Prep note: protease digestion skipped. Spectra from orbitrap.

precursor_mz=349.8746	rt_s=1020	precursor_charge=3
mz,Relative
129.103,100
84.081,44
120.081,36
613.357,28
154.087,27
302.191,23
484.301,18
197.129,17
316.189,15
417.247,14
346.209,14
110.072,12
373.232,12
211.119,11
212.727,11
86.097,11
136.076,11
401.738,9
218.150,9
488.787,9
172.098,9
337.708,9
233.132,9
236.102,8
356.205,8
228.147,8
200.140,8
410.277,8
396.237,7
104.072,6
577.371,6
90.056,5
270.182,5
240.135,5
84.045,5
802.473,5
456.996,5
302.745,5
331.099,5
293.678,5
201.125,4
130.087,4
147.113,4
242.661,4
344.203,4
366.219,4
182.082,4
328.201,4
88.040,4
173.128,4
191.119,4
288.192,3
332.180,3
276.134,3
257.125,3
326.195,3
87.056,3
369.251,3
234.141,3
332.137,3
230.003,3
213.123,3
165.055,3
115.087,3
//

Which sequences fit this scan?
ARQKFAGAKA [0.99]

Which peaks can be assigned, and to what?
84.045: Imm-Q-17, 84.081: Imm-K-17, 90.056: y1, 120.081: Imm-F, 200.140: y2-18, 201.125: y2-17, 211.119: b2-17, 218.150: y2, 228.147: b2, 234.141: b4-17(2+), 276.134: int FAG, 316.189: b5(2+), 326.195: y9(3+), 328.201: y4-18, 344.203: precursor-17(3+), 346.209: y4, 356.205: b3, 417.247: y5, 484.301: b4, 488.787: y9(2+), 613.357: b5-18